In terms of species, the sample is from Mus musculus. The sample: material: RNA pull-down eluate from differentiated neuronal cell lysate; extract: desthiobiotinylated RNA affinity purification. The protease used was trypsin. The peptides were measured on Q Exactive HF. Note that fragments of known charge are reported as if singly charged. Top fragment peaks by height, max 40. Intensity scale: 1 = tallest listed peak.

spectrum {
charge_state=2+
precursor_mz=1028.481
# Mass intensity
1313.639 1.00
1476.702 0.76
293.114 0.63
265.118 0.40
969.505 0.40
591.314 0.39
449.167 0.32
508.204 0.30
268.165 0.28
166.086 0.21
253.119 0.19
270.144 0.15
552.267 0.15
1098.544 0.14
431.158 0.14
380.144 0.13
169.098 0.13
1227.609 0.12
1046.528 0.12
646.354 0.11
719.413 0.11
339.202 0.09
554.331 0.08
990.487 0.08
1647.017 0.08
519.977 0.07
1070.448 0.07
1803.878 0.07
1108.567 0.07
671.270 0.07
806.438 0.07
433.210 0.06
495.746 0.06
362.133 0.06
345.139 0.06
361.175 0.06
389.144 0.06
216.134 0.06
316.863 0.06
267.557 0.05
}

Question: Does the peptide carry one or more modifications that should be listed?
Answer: No, none.

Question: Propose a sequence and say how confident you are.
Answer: YESSLYSQEYSKPAVASF, 99%

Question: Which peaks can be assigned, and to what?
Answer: 166.086 is y1, 169.098 is internal PA, 216.134 is internal SK, 253.119 is y2, 265.118 is a2, 268.165 is internal PAV, 293.114 is b2, 339.202 is internal PAVA, 345.139 is internal SQE, 362.133 is b3-18, 380.144 is b3, 449.167 is b4-18, 508.204 is internal YSQE, 591.314 is y6, 719.413 is y7, 806.438 is y8, 969.505 is y9, 1098.544 is y10, 1313.639 is y12, 1476.702 is y13

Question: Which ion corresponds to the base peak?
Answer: It is y12 at m/z 1313.639: the last 12 residues (SQEYSKPAVASF), charge 1+.

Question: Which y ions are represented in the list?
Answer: y1, y2, y6, y7, y8, y9, y10, y12 and y13.

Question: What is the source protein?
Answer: Microtubule-associated protein 1B (Map1b, P14873), residues 1162 to 1179.

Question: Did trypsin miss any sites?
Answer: Missed sites: 0.